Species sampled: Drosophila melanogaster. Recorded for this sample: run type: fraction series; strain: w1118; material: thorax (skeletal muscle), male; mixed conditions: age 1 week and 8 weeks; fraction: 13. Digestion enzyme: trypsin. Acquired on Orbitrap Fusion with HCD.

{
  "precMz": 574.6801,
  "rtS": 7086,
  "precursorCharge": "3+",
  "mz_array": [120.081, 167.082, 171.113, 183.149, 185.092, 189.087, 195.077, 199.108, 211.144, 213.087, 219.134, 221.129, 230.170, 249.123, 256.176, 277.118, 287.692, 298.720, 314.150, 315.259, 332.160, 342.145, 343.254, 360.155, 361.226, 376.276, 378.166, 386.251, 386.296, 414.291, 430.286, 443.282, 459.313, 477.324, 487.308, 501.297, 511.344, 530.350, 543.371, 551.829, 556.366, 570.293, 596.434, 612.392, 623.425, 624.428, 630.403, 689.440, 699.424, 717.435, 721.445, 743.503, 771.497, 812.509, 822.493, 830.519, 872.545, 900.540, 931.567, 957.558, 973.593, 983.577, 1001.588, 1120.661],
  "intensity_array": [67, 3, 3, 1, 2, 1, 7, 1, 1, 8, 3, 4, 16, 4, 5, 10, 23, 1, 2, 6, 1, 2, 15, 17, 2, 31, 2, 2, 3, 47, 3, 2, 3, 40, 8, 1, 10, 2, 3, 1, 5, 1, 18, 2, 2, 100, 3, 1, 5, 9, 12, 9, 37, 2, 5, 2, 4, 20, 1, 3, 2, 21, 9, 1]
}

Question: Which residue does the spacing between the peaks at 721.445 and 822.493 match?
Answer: The difference is 101.048, which corresponds to threonine (T), residue mass 101.048.

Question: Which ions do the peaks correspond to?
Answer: 120.081 -> imm(F) | 171.113 -> int(PT-CO) | 183.149 -> int(PI-CO) | 199.108 -> int(PT) | 211.144 -> int(PI) | 221.129 -> int(TF-CO) | 230.170 -> intact tag | 249.123 -> int(TF) | 277.118 -> int(FE) | 287.692 -> y3++ | 315.259 -> a1 | 343.254 -> b1 | 360.155 -> int(FET-H2O) | 361.226 -> y4++ | 376.276 -> y1 | 378.166 -> int(FET) | 386.296 -> a2 | 414.291 -> b2 | 459.313 -> y2-H2O | 477.324 -> y2 | 511.344 -> b3 | 556.366 -> y3-H2O | 596.434 -> a4 | 624.428 -> b4 | 721.445 -> y4 | 743.503 -> a5 | 771.497 -> b5 | 822.493 -> y5 | 872.545 -> a6 | 900.540 -> b6 | 973.593 -> a7 | 983.577 -> b7-H2O | 1001.588 -> b7

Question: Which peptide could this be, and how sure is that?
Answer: [TMT6plex]-IAPIFETFPTK[TMT6plex], near certain

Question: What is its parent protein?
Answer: Thioredoxin-like protein TXL (Txl, Q7KMR7), residues 39 to 49.

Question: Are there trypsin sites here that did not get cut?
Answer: No missed cleavages.

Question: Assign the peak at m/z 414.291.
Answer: The peak at m/z 414.291 belongs to b2, i.e. the first 2 residues (IA), charge 1+.